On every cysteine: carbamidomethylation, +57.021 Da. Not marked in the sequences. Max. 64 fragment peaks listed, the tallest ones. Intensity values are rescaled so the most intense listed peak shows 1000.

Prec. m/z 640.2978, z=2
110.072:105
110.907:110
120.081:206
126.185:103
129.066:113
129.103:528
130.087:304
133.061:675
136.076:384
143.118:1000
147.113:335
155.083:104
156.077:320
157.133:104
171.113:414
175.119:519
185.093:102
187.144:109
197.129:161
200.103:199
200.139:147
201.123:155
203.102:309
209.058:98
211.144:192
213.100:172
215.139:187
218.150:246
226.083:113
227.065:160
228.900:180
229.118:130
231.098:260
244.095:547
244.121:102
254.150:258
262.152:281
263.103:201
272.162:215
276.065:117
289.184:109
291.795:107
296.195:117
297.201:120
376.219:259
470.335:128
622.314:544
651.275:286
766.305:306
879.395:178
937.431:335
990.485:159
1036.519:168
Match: GLTELDCDSAAK
Confidence in the match: 0.99
Modified residues: only the fixed ones
Calculated monoisotopic mass: 1278.5762 Da
Intensity explained: 37%
Neutral mass: 1278.581 Da
Assignments: 147.113: y1 | 218.150: y2 | 289.184: y3 | 376.219: y4 | 651.275: y6 | 766.305: y7 | 879.395: y8 | 171.113: b2 | 272.162: b3 | 129.103: y1-H2O | 130.087: y1-NH3 | 200.139: y2-H2O | 201.123: y2-NH3 | 254.150: b3-H2O | 143.118: a2

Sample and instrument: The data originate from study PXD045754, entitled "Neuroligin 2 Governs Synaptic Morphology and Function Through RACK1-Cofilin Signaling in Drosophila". Source organism: Drosophila melanogaster. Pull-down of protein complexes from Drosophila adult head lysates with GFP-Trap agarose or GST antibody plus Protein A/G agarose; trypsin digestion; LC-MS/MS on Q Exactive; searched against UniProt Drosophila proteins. Conditions of this sample: extract: affinity pull-down. Proteolysis: trypsin. Instrument: Q Exactive (fragmentation by HCD).